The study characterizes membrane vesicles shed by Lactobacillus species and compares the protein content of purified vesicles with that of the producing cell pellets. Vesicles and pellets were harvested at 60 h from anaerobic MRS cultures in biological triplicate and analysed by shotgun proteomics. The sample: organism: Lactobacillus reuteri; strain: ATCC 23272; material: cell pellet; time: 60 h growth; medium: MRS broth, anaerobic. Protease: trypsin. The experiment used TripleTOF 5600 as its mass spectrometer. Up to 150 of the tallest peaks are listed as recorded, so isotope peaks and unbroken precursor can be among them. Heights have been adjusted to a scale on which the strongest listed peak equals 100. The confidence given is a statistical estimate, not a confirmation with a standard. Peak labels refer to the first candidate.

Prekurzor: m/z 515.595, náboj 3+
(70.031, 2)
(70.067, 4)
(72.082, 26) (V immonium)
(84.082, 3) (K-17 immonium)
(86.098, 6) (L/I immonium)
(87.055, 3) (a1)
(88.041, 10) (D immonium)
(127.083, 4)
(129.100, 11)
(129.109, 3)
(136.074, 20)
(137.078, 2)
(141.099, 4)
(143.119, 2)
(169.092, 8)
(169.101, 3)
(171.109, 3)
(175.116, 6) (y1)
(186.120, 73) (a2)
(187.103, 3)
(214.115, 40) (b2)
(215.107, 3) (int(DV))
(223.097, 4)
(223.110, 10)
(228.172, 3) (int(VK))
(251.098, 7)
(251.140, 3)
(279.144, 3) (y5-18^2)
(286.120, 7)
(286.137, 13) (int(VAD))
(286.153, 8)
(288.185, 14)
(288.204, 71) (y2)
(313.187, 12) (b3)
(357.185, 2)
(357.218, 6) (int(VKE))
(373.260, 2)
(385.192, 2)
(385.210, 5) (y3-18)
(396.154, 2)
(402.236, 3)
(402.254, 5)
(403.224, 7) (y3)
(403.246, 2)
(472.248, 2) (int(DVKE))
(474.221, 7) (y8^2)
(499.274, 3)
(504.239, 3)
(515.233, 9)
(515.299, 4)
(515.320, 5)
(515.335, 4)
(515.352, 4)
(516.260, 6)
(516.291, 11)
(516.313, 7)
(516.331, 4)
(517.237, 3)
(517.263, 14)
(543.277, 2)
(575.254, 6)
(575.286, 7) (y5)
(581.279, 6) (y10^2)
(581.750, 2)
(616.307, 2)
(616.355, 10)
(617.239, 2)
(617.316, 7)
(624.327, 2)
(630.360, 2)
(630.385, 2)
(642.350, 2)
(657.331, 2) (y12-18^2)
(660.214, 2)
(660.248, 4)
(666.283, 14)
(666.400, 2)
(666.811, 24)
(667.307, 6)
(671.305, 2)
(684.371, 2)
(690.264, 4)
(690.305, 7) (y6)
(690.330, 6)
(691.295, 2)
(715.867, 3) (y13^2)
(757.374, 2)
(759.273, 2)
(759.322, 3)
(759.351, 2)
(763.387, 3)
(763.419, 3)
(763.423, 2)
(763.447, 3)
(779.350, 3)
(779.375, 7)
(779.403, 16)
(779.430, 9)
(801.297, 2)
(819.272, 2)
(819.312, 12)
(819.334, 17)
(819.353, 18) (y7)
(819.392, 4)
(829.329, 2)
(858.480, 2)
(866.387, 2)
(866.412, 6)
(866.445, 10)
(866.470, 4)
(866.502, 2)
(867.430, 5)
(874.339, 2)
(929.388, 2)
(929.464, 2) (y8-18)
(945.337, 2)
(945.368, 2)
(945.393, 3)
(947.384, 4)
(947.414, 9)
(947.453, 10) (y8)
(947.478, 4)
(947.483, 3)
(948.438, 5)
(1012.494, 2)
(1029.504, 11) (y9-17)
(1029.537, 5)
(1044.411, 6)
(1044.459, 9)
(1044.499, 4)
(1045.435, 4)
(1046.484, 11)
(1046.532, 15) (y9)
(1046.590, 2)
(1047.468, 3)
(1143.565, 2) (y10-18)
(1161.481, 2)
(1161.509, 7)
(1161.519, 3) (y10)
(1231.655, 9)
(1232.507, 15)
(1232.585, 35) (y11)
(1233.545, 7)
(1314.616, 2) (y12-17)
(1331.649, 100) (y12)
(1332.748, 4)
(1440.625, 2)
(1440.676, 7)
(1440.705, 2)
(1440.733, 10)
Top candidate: NVVADVKEDGDDIR, probability 0.99
Modified residues: none | Elemental formula: C63H105N19O26 | Monoisotopic mass: 1543.7478 Da | Bond coverage: 12 of 13 | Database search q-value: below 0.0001 | Source protein: Large ribosomal subunit protein bL17 (rplQ, A5VLH8) | Protein positions: 68-81 | Species: Limosilactobacillus reuteri | Neutral mass: 1543.763 Da | Residues whose order the peaks leave open: G10-D11